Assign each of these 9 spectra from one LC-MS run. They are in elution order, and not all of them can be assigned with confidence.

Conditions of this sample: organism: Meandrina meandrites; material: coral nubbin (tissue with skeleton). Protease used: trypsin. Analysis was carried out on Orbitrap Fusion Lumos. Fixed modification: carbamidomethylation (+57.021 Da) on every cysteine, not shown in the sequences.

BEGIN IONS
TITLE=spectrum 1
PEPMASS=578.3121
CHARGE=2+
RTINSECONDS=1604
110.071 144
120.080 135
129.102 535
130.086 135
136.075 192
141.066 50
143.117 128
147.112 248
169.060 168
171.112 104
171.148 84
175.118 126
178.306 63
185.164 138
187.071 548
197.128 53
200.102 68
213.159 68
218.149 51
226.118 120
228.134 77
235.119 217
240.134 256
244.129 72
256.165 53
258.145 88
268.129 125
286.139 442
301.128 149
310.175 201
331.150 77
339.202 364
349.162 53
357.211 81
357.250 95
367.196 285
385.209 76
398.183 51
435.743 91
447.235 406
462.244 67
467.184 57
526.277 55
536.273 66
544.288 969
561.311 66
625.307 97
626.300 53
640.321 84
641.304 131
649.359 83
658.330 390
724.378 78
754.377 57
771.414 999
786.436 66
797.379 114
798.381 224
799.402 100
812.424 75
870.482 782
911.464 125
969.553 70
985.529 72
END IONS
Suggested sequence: unassigned
Measured neutral mass: 1154.610 Da

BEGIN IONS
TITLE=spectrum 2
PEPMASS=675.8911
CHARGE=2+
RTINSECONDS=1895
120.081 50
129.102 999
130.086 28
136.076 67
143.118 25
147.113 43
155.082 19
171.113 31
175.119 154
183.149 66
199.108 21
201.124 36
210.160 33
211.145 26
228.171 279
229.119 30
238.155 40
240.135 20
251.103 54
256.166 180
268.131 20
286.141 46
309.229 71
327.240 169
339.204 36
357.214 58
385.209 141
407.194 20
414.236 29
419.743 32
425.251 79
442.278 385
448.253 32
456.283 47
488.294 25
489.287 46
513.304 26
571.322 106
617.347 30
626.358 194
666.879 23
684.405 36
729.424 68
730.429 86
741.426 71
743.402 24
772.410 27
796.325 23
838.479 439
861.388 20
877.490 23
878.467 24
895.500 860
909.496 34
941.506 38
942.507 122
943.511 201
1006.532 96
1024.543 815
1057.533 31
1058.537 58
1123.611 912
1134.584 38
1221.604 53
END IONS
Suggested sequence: no peptide assigned
Measured neutral mass: 1349.768 Da

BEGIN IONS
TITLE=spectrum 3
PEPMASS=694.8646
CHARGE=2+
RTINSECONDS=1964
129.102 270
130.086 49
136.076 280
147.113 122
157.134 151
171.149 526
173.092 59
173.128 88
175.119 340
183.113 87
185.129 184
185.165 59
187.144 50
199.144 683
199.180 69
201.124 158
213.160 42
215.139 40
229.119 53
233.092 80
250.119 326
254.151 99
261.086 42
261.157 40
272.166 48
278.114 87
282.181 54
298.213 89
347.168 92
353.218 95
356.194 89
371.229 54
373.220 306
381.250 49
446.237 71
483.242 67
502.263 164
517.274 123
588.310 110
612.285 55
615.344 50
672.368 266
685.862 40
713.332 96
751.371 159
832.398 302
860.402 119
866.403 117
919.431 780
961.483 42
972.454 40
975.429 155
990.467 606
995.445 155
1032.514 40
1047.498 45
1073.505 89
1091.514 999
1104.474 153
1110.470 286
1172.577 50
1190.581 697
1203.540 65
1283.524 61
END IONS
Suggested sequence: unassigned
Measured neutral mass: 1387.715 Da

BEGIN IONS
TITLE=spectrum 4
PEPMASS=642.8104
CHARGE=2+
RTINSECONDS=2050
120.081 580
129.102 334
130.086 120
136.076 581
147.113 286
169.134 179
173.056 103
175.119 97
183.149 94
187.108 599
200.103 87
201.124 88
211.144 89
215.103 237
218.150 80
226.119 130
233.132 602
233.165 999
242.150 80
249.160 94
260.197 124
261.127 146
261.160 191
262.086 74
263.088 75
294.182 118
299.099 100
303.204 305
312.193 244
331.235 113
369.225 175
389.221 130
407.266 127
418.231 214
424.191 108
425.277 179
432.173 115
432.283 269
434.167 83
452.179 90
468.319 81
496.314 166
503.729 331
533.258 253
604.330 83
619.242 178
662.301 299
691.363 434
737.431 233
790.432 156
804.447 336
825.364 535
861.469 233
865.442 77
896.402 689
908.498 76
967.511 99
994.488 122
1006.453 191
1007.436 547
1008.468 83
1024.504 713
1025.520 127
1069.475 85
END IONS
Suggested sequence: DGSGYISSQELK isolated at M+1
Certainty: near certain
Calculated monoisotopic mass: 1282.6041 Da | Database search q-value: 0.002 | Measured neutral mass: 1283.606 Da (M+1 peak)
Annotated peaks: 129.10 [y1-H2O]; 130.09 [y1-NH3]; 136.08 [imm(Y)]; 147.11 [y1]; 173.06 [b2]; 260.20 [y2]; 299.10 [b4-H2O]; 604.33 [y5]; 691.36 [y6]; 804.45 [y7]; 967.51 [y8]

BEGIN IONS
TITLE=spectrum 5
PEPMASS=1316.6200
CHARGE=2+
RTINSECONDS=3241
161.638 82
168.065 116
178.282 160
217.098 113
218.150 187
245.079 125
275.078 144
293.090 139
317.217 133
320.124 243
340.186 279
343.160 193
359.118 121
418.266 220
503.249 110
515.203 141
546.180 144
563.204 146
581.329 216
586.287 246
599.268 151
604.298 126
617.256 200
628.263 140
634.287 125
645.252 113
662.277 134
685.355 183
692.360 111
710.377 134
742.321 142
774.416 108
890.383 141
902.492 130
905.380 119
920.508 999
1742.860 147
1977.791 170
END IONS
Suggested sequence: FGEEN[Deamidated]VEVYHTNYQPLEYTVAK isolated at M+1
Certainty: likely
Also possible: FGEENVEVYHTN[Deamidated]YQPLEYTVAK isolated at M+1 (long shot); FGEENVEVYHTNYQ[Deamidated]PLEYTVAK isolated at M+1 (long shot)
Measured neutral mass: 2631.225 Da (M+1 peak)
Annotated peaks, assuming the first: 218.15 [y2]; 317.22 [y3]; 340.19 [internal PLE]; 418.27 [y4]; 503.25 [internal PLEY]; 581.33 [y5]; 604.30 [internal PLEYT]; 692.36 [y6-H2O]; 710.38 [y6]; 902.49 [y8-H2O]; 920.51 [y8]

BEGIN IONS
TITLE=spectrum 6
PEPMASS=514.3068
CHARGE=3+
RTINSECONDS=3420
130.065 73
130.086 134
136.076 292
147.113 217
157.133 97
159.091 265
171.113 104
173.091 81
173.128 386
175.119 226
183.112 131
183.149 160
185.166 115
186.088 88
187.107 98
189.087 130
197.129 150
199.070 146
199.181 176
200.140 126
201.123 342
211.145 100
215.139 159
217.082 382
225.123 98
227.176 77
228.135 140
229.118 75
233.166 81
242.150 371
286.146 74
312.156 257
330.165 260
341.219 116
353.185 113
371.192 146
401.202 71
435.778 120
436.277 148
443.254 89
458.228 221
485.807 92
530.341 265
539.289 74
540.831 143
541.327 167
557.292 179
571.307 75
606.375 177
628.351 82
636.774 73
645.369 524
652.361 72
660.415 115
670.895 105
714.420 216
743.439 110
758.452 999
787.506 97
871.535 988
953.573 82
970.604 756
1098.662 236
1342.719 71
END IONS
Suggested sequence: no confident match
Measured neutral mass: 1539.899 Da

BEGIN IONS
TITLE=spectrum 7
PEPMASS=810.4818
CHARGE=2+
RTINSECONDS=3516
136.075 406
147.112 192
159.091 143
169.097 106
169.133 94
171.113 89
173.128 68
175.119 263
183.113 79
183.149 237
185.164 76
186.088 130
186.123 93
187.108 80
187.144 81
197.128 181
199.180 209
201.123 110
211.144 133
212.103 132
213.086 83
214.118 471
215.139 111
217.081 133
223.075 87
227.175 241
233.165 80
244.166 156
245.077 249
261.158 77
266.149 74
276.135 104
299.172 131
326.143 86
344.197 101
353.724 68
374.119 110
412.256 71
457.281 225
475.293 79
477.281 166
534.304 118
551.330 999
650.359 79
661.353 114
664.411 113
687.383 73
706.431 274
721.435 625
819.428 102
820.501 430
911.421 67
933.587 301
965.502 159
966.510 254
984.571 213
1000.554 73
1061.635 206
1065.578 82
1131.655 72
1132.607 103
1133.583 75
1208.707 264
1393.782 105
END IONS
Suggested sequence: LLGQFQLVGIPPAPR[Methyl]
Certainty: long shot
Measured neutral mass: 1618.949 Da
Annotated peaks: 199.18 [a2]; 227.18 [b2]; 266.15 [internal PPA]; 299.17 [internal LGQ]; 412.26 [b4]; 534.30 [y5-NH3]; 551.33 [y5]; 664.41 [y6]; 687.38 [b6]; 721.44 [y7]; 820.50 [y8]; 933.59 [y9]; 1061.64 [y10]; 1208.71 [y11]; 1393.78 [y13]

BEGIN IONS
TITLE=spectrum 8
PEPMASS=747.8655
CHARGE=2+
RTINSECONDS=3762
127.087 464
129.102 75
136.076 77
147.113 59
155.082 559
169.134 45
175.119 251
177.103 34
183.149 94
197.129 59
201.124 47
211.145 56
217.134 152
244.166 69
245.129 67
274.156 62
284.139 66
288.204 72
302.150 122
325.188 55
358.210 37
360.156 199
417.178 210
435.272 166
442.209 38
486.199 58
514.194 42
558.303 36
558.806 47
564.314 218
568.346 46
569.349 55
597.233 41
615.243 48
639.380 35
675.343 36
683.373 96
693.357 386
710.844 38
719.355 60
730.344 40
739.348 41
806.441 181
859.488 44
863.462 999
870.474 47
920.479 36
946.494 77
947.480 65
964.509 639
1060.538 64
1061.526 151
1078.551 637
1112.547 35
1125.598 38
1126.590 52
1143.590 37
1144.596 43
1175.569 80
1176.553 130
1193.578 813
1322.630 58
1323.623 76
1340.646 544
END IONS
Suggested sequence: unassigned
Measured neutral mass: 1493.716 Da

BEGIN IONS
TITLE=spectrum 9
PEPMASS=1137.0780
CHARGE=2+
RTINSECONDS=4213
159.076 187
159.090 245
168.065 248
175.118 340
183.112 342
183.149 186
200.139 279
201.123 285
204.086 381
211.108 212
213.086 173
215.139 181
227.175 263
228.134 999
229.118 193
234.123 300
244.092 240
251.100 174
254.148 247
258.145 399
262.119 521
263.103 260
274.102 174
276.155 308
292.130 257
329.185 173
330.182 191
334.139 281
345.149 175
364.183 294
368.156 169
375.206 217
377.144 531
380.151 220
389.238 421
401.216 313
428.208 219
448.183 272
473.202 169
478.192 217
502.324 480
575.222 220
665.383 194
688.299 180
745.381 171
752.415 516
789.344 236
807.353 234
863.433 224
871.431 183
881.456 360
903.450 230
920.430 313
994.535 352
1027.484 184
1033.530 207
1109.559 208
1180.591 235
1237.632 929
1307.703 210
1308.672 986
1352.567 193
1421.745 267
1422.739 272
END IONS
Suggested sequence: INFDASGFIAGAN[Deamidated]IESYLLEK
Certainty: near certain
Calculated monoisotopic mass: 2272.1263 Da | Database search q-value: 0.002 | Measured neutral mass: 2272.141 Da
Annotated peaks: 159.08 [internal AS]; 200.14 [a2]; 201.12 [internal N[Deamidated]I-CO]; 211.11 [b2-NH3]; 227.18 [internal LL]; 228.13 [b2]; 229.12 [internal N[Deamidated]I]; 234.12 [internal NF-CO]; 244.09 [internal GAN[Deamidated]]; 251.10 [internal SY]; 258.15 [y2-H2O]; 262.12 [internal NF]; 263.10 [internal FD]; 274.10 [internal DAS]; 276.16 [y2]; 292.13 [internal SGF]; 334.14 [internal FDA]; 364.18 [internal SYL]; 375.21 [b3]; 377.14 [internal NFD]; 389.24 [y3]; 448.18 [internal NFDA]; 473.20 [b4-NH3]; 502.32 [y4]; 665.38 [y5]; 688.30 [b7-NH3]; 752.42 [y6]; 881.46 [y7]; 994.54 [y8]; 1109.56 [y9]; 1180.59 [y10]; 1237.63 [y11]; 1308.67 [y12]; 1421.75 [y13]; 1422.74 [y13+i]